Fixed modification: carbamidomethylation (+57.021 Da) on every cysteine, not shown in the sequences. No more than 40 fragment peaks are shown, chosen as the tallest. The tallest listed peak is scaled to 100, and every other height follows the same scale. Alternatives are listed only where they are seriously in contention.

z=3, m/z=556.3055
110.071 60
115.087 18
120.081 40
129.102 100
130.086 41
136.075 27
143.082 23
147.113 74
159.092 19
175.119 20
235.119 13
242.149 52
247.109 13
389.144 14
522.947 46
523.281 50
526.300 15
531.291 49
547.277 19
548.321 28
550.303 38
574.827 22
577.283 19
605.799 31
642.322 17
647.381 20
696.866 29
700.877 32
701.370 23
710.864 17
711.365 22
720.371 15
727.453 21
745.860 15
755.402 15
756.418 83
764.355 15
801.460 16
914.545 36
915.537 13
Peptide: QYNIPHGPIVGSTRK
ID confidence: 0.90
PTMs: none; Error: -0.3 ppm; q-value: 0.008; Taxon: Mus musculus; Precursor neutral mass: 1665.895 Da; Residues whose order the peaks leave open: Q1-I4, G7-I9, G11-R14
Ion assignments: 129.102 -> y1-H2O, 147.113 -> y1, 110.071 -> immonium H, 531.291 -> y5-NH3, 130.086 -> y1-NH3, 550.303 -> p-H2O+++, 914.545 -> y9, 548.321 -> y5, 136.075 -> immonium Y, 574.827 -> y11++, 647.381 -> y6, 526.300 -> y10++, 389.144 -> b3-NH3

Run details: The study's record names Homo sapiens and Mus musculus. Sample conditions: strain: C57BL/6; material: cerebellum; genotype: Sacs knockout; extract: whole tissue lysate (8 M urea); method: Orbitrap Exploris 480. The digestion used trypsin. Fragmentation = HCD.